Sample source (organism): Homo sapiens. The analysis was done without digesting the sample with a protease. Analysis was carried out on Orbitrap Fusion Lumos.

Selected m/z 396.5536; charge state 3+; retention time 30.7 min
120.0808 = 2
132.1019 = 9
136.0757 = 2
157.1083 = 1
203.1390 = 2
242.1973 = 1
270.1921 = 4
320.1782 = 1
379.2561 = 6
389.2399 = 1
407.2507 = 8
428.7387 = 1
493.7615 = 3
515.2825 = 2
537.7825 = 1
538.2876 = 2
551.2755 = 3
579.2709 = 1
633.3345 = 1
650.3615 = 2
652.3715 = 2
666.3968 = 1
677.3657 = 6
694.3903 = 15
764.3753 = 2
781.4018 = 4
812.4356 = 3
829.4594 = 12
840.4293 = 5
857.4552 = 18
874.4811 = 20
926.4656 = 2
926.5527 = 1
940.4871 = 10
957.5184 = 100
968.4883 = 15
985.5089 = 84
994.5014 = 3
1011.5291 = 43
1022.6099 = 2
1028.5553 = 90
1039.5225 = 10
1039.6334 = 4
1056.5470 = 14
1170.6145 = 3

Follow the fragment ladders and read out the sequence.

The precursor sits at m/z 396.5536 with charge 3+, so the neutral mass is 1186.639 Da.

Starting from water plus a proton (19.018), the y series reads from the C-terminus:
y1 132.1019: +113.0841 = L/I
y2 203.1390: +71.0371 = A
y? 650.3615: +447.2225 = a gap (residues unknown)
y? 781.4018: +131.0403 = M
Gap from the last y ion to MH+: 406.24 = a gap (residues unknown)

In the b series, reading runs from the N-terminus and begins at a proton (1.007):
b2 270.1921: +269.1848 = tentatively L/I + R, order unknown
b3 407.2507: +137.0586 = H
b4 538.2876: +131.0369 = M
b5 694.3903: +156.1027 = R
b6 857.4552: +163.0649 = Y
b7 985.5089: +128.0537 = Q
b8 1056.5470: +71.0381 = A
What is left from the last b ion to MH+ less water: 113.09 = L/I

These steps get as far as (269.1848 Da)HMRYQAL, leaving the gaps open. L is written for L/I.

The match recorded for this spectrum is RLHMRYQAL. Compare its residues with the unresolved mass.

Gap 269.1848 -> RL (269.185)
Peptide mass: 1186.639 Da (calculated).

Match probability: 99%
Peak annotations:
132.1019: y1
136.0757: immonium Y
203.1390: y2
242.1973: a2
270.1921: b2
379.2561: a3
389.2399: b3-H2O
407.2507: b3
538.2876: b4
579.2709: int(MRYQ)
633.3345: y5-NH3
650.3615: y5
666.3968: a5
677.3657: b5-NH3
694.3903: b5
764.3753: y6-NH3
781.4018: y6
829.4594: a6
840.4293: b6-NH3
857.4552: b6
957.5184: a7
968.4883: b7-NH3
985.5089: b7
1028.5553: a8
1039.5225: b8-NH3
1056.5470: b8